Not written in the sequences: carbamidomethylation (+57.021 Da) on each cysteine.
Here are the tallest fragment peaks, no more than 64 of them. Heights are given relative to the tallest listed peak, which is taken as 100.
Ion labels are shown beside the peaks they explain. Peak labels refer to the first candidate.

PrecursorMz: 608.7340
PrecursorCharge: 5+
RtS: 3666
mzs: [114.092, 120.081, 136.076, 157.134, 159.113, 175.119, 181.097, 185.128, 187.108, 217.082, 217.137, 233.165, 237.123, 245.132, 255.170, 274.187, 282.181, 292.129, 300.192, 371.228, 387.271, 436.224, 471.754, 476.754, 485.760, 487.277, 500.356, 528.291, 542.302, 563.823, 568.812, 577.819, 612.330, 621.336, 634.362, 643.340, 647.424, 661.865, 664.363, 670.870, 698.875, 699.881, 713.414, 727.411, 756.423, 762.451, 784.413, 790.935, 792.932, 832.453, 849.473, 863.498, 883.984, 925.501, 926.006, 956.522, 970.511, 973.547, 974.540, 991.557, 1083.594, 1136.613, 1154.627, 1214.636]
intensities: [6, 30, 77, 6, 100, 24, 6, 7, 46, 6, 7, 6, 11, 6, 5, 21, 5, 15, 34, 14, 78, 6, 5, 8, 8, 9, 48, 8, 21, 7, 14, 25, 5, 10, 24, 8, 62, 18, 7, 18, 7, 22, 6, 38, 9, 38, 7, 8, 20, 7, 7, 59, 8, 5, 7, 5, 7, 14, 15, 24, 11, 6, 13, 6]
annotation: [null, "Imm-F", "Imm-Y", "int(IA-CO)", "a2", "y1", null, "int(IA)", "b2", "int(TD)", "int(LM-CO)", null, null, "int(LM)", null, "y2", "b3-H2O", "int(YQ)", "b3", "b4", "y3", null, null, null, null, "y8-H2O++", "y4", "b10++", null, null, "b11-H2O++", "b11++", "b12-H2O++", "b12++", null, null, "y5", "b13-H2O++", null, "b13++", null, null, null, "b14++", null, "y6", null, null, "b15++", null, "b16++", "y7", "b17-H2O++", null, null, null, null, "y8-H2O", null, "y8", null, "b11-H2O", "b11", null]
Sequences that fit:
  SVIAPLAEHHVSVLMLSTYQTDFILVR | very strong, 99%
PTMs: none; Molecular formula: C139H223N35O39S; Calculated mass: 3038.6263 Da; Bonds covered: 18 of 26; Organism: Homo sapiens; Measured neutral mass: 3038.634 Da; Order not shown by the fragments: S1-V2, P5-H10, S17-Y19

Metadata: The sample is from Homo sapiens. Enzymatic digestion was performed using trypsin. Method used for fragmentation: HCD.